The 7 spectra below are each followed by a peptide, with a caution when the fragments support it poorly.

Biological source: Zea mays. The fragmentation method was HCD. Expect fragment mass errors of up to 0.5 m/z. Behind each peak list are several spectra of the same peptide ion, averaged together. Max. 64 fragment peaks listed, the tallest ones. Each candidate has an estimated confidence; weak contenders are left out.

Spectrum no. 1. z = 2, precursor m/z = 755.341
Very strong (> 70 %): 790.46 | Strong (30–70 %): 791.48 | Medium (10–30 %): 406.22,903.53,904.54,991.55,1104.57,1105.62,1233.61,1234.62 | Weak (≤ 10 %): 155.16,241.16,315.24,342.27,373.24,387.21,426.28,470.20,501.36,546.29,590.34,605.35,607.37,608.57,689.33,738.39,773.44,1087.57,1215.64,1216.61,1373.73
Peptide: FEENSIWYEHR
Match confidence: 90%
Backbone bonds with an ion: 4 of 10
Ions assigned: 406.22 = b3, 590.34 = b5-NH3, 607.37 = b5, 608.57 = y9-H2O++, 773.44 = y5-NH3, 790.46 = y5, 791.48 = y5 isotope, 903.53 = y6, 904.54 = y6 isotope, 1087.57 = y8-NH3, 1104.57 = y8, 1105.62 = y8 isotope, 1215.64 = y9-H2O, 1216.61 = y9-NH3, 1233.61 = y9, 1234.62 = y9 isotope

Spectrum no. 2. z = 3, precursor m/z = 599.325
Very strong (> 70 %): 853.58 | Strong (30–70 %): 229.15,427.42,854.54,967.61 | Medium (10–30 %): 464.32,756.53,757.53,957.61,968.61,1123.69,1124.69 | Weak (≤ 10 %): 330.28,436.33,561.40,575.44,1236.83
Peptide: IDYAPLGVNPPHIHPR
Match confidence: 90%
Backbone bonds with an ion: 7 of 15
Ions assigned: 229.15 = b2, 330.28 = y5++, 427.42 = y7++, 756.53 = y6, 757.53 = y6 isotope, 853.58 = y7, 854.54 = y7 isotope, 967.61 = y8, 968.61 = y8 isotope, 1123.69 = y10, 1124.69 = y10 isotope, 1236.83 = y11

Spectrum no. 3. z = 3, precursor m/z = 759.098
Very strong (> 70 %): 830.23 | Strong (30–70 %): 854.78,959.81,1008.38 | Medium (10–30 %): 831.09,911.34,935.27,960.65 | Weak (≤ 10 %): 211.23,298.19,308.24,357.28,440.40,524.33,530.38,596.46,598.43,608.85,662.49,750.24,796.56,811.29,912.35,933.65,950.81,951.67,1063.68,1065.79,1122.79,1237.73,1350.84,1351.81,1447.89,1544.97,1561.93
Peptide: IFPPLSEGQQIIRPLDNPIK
Match confidence: 90%
Backbone bonds with an ion: 7 of 19
Ions assigned: 357.28 = y3, 796.56 = y7, 811.29 = y14++, 854.78 = y15++, 911.34 = y16++, 959.81 = y17++, 1008.38 = y18++ or b18++, 1065.79 = y9

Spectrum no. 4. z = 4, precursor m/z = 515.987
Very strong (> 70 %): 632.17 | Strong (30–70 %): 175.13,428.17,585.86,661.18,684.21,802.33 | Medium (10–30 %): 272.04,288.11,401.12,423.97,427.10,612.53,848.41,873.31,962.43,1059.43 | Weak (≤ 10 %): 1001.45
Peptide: KDDGEDAAAEPTTKPSEDGK
Match confidence: 90%
Backbone bonds with an ion: 5 of 19
Ions assigned: 585.86 = y11-H2O++, 632.17 = y6, 802.33 = b8, 873.31 = b9, 962.43 = y9, 1059.43 = y10

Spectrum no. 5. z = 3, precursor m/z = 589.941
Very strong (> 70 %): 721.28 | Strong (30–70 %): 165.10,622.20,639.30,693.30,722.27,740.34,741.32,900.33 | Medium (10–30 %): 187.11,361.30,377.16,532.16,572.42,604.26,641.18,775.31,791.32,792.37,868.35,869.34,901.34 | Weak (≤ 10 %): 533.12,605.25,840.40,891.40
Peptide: KEC[Carbamidomethyl]FGVFC[Carbamidomethyl]TTYDLK
Match confidence: 90%
Backbone bonds with an ion: 5 of 13; Source protein: Malate dehydrogenase [NADP], chloroplastic (P15719); Position in protein: 65-78
Ions assigned: 361.30 = b6++, 604.26 = b5-H2O, 622.20 = b5, 639.30 = y5, 693.30 = a6, 721.28 = b6, 722.27 = b6 isotope, 740.34 = y6, 741.32 = y6 isotope, 840.40 = a7, 868.35 = b7, 869.34 = b7 isotope, 900.33 = y7, 901.34 = y7 isotope

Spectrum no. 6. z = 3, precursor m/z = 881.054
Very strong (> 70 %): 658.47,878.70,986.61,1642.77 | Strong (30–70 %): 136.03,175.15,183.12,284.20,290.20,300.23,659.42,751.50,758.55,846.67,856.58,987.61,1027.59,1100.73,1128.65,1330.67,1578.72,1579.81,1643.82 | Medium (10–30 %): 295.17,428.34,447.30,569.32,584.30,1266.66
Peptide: GVEWDAVELPSQFM[Oxidation]ENWC[Carbamidomethyl]YHK
Match confidence: 75%
Close rivals: GVEWDAVELPSQFMENW[Oxidation]C[Carbamidomethyl]YHK (10%)
Ions assigned under the best match: 136.03 = immonium Y, 284.20 = y2, 295.17 = y4-H2O++, 447.30 = y3, 569.32 = b5-H2O, 658.47 = b6, 659.42 = b6 isotope, 878.70 = y13++, 1330.67 = y9, 1642.77 = y12, 1643.82 = y12 isotope

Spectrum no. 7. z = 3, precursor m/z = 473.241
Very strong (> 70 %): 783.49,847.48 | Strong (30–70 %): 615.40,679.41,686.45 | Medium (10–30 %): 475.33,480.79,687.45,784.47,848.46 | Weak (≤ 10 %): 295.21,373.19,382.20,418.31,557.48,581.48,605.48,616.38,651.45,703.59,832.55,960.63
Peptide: GGMIVLPAGM[Oxidation]YHR
Match confidence: 90%
Backbone bonds with an ion: 4 of 12
Ions assigned: 295.21 = y2-NH3, 475.33 = y3, 480.79 = y8++, 605.48 = y4-NH3, 679.41 = y5, 847.48 = y7, 848.46 = y7 isotope, 960.63 = y8